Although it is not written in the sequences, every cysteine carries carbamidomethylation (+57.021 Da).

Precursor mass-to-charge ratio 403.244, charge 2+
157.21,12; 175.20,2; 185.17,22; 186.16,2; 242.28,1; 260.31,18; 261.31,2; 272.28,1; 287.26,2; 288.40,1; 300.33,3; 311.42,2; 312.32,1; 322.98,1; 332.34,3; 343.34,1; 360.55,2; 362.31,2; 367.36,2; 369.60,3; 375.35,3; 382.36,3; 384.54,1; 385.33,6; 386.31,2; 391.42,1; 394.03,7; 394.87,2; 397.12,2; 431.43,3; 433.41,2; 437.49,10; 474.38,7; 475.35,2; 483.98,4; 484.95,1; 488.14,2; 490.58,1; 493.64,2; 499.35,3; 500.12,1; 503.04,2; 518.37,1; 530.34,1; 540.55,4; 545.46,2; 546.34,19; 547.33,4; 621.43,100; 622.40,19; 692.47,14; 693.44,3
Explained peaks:
ion	m/z
y(2)	260.31
y(3)	375.35
y(4)	474.38
y(5)	621.43
y(5)^2	311.42
y(6)	692.47
b(2)	185.17
b(3)	332.34
b(4)	431.43
b(5)	546.34
a(2)	157.21
y(4) 13C	475.35
b(5) 13C	547.33
y(5) 13C	622.40
y(6) 13C	693.44
Ranked matches: {"IAFVDLK": "secure, 98%"}
Modifications: none
Explained intensity: 73%
Backbone bonds with an ion: 5 of 6
Order not shown by the fragments: L6-K7

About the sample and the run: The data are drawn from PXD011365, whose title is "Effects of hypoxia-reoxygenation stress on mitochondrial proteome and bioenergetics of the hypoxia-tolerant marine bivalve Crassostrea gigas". The analysed material came from Magallana gigas. Experimental condition: material: gill mitochondria; extract: phosphoprotein-enriched mitochondrial proteins. Protease used: trypsin. Low-resolution MS/MS; allow 0.5 m/z on fragment masses.